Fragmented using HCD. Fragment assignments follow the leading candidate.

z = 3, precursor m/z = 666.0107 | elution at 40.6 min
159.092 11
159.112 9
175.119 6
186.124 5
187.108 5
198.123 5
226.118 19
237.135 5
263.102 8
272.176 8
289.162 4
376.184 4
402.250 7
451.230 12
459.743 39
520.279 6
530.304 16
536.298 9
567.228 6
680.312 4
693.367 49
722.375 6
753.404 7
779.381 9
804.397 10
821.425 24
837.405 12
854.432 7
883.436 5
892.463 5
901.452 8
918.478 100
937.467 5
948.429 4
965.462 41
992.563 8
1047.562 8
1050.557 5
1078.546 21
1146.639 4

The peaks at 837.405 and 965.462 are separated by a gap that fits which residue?
The gap comes to 128.057. The residue that fits is glutamine (Q), residue mass 128.059.

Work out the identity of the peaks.
- y1 +R, 175.119
- y2 +N, 289.162
- y3 +L, 402.250
- y4 +Q, 530.304
- y5 +Y, 693.367
- y6 +Q, 821.425
- y7 +P, 918.478
- y7^2+, 459.743
- b4, 536.298
- b5 +W, 722.375
- b6 +D, 837.405
- b7 +Q, 965.462
- b8 +L, 1078.546
- b13^2+, 854.432
- y6-NH3, 804.397
- y7-NH3, 901.452
- y7-NH3^2+, 451.230
- b7-NH3, 948.429
- a2, 272.176
- a7, 937.467
- a8, 1050.557
- internal PQ-CO, 198.123
- internal PQ, 226.118
- internal VH, 237.135
- internal HWDQ, 567.228
- imm(W), 159.092

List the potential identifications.
WIVHWDQLPQYQLNR, secure

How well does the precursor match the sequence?
The expected m/z is 666.0111, making the error -0.6 ppm.

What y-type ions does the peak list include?
y1, y2, y3, y4, y5, y6 and y7.

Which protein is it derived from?
Ribosomal protein S6 kinase alpha-3 (RPS6KA3, P51812), residues 678 to 692.

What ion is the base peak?
For m/z 918.478, the assignment is y7: the last 7 residues (PQYQLNR), charge 1+.